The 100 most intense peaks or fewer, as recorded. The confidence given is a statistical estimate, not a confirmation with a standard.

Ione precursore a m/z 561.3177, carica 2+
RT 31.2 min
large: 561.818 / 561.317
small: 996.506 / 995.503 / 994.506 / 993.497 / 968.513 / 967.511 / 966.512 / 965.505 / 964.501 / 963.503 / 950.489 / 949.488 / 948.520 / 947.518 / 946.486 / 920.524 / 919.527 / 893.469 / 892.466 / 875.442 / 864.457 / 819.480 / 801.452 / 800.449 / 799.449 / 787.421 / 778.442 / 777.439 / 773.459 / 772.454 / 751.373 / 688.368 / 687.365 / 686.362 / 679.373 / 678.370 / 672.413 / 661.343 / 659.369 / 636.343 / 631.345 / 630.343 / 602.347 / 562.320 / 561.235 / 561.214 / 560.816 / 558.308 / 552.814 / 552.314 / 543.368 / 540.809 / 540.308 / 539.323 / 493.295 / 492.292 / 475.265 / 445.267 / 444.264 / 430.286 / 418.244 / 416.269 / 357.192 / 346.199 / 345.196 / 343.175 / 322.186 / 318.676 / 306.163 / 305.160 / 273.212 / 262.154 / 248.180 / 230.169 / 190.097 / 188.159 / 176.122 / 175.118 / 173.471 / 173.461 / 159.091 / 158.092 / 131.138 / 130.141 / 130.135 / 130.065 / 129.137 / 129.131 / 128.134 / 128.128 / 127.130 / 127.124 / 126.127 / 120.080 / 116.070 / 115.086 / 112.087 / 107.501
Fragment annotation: [(561.317, "parent 2+"), (561.818, "parent 2+ M+1"), (687.365, "b(4)"), (800.449, "b(5)"), (777.439, "y(6)"), (175.118, "y(1)"), (345.196, "b(1)"), (127.130, "reporter ion"), (127.124, "reporter ion"), (126.127, "reporter ion"), (120.080, "immonium F"), (305.160, "y(2)-NH3"), (688.368, "b(4) M+1"), (772.454, "a(5)"), (778.442, "y(6) M+1"), (129.137, "reporter ion"), (801.452, "b(5) M+1"), (130.141, "reporter ion"), (444.264, "b(2)"), (131.138, "reporter ion"), (678.370, "y(5)"), (128.128, "reporter ion"), (947.518, "b(6)"), (562.320, "parent 2+ M+2"), (230.169, "whole tag"), (128.134, "reporter ion"), (630.343, "b(3)"), (129.131, "reporter ion"), (158.092, "y(1)-NH3"), (416.269, "a(2)"), (552.314, "parent-H2O 2+"), (492.292, "y(4)"), (773.459, "a(5) M+1"), (948.520, "b(6) M+1"), (679.373, "y(5) M+1"), (322.186, "y(2)"), (112.087, "immonium R-NH3"), (552.814, "parent-H2O 2+ M+1"), (306.163, "y(2)-NH3 M+1"), (661.343, "y(5)-NH3"), (631.345, "b(3) M+1"), (919.527, "a(6)"), (475.265, "y(4)-NH3"), (602.347, "a(3)"), (346.199, "b(1) M+1"), (445.267, "b(2) M+1"), (493.295, "y(4) M+1"), (343.175, "int(VWG)"), (659.369, "a(4)"), (920.524, "a(6) M+1"), (159.091, "immonium W"), (418.244, "y(3)-NH3"), (130.135, "reporter ion"), (357.192, "int(WGI)"), (176.122, "y(1) M+1")]
Call: (+229.16)-DVWGIFR
Confidence: 0.99
Elemental formula: C51[13C]4H81N12[15N]O12; Monoisotopic mass: 1120.6232 Da; Precursor error: -2.1 ppm; Bonds covered: 6 of 6; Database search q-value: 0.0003; Organism: Chaetomium thermophilum

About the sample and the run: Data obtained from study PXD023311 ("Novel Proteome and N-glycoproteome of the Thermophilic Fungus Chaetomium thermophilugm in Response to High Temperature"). In terms of species, the sample is from Thermochaetoides thermophila. Conditions of this sample: strain: CGMCC 3.17990; material: mycelium; medium: CCM medium; time: 3 days growth; temperature: 30, 50 and 55 °C mixed in one TMT set; fraction: 7. Digested with trypsin. MS instrument: Q Exactive Plus | fragmentation: HCD.